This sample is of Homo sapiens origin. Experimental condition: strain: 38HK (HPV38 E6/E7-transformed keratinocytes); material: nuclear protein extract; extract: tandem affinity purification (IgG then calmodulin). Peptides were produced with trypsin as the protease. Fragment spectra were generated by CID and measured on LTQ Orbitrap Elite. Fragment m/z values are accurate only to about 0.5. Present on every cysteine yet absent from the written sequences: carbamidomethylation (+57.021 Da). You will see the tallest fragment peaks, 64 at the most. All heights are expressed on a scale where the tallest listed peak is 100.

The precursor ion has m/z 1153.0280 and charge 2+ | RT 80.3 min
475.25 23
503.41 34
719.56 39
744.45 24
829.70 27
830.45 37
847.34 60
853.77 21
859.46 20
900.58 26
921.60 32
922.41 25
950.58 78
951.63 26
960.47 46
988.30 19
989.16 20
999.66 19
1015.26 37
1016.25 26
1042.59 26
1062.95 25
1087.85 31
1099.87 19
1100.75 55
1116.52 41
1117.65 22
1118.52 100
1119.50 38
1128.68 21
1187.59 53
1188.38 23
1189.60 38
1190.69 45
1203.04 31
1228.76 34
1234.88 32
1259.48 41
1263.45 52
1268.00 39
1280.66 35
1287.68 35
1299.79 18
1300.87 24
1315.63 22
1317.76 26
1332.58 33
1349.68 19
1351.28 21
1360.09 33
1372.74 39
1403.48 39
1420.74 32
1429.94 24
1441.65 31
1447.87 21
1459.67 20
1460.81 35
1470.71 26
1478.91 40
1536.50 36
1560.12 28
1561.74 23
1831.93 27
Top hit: DQEEELDEQAGTIQMLEQAK 90%
Theoretical neutral mass: 2304.0427 Da; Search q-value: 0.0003; Protein match: Unconventional myosin-XVIIIa (MYO18A, Q92614); Taxon: Homo sapiens; Neutral mass: 2304.041 Da
Labelled peaks:
475.25 23 y4
503.41 34 ?
719.56 39 y6
744.45 24 b6
829.70 27 ?
830.45 37 ?
847.34 60 y7
853.77 21 ?
859.46 20 b7
900.58 26 ?
921.60 32 ?
922.41 25 ?
950.58 78 ?
951.63 26 ?
960.47 46 y8
988.30 19 b8
989.16 20 ?
999.66 19 ?
1015.26 37 ?
1016.25 26 ?
1042.59 26 ?
1062.95 25 ?
1087.85 31 ?
1099.87 19 ?
1100.75 55 ?
1116.52 41 b9
1117.65 22 b9 isotope
1118.52 100 y10
1119.50 38 y10 isotope
1128.68 21 ?
1187.59 53 b10
1188.38 23 ?
1189.60 38 y11
1190.69 45 ?
1203.04 31 ?
1228.76 34 ?
1234.88 32 ?
1259.48 41 ?
1263.45 52 ?
1268.00 39 ?
1280.66 35 ?
1287.68 35 ?
1299.79 18 y12-H2O
1300.87 24 ?
1315.63 22 ?
1317.76 26 y12
1332.58 33 ?
1349.68 19 ?
1351.28 21 ?
1360.09 33 ?
1372.74 39 ?
1403.48 39 ?
1420.74 32 ?
1429.94 24 ?
1441.65 31 ?
1447.87 21 ?
1459.67 20 ?
1460.81 35 ?
1470.71 26 ?
1478.91 40 ?
1536.50 36 ?
1560.12 28 ?
1561.74 23 y14
1831.93 27 ?